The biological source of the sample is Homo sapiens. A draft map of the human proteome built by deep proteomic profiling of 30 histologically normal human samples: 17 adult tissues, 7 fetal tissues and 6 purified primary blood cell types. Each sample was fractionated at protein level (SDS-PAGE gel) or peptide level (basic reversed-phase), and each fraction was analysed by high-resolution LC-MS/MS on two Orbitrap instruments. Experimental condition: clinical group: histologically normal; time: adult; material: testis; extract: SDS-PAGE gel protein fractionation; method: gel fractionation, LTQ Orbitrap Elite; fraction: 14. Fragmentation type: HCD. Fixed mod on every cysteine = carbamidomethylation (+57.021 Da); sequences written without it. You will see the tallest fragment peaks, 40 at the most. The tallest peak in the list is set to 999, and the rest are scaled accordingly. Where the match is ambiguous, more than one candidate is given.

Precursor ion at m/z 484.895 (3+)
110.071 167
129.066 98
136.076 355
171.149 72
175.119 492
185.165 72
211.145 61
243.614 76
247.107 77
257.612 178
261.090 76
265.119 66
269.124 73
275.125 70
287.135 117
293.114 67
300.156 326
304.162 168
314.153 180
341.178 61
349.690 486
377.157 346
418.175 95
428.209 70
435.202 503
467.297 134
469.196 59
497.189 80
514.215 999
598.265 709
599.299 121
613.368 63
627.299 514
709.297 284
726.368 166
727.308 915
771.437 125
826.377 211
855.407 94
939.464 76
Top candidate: (pyro)-QQHHLVEYMER
Confidence: high, 99%
Modifications: cyclisation to pyroglutamate on the N-terminus | Molecular formula: C63H93N19O19S | Monoisotopic mass: 1451.6616 Da | Bonds covered: 8 of 10 | Protein: Olfactomedin-like protein 3 (OLFML3, Q9NRN5) | Protein positions: 22-32 | Taxon: Homo sapiens
Labelled peaks:
- b4, 514.22
- y5, 727.31
- y4, 598.27
- b5, 627.30
- y3, 435.20
- y1, 175.12
- imm Y, 136.08
- b3, 377.16
- y5-H2O, 709.30
- y6, 826.38
- b5++, 314.15
- b4++, 257.61
- y2, 304.16
- imm H, 110.07
- b6, 726.37
- y2-NH3, 287.14
- y3-NH3, 418.18
- b7, 855.41
- b4-NH3, 497.19
- y7, 939.46
- ME internal, 261.09
- b7++, 428.21
- HH internal, 275.13
- EY internal, 293.11
- EY-CO internal, 265.12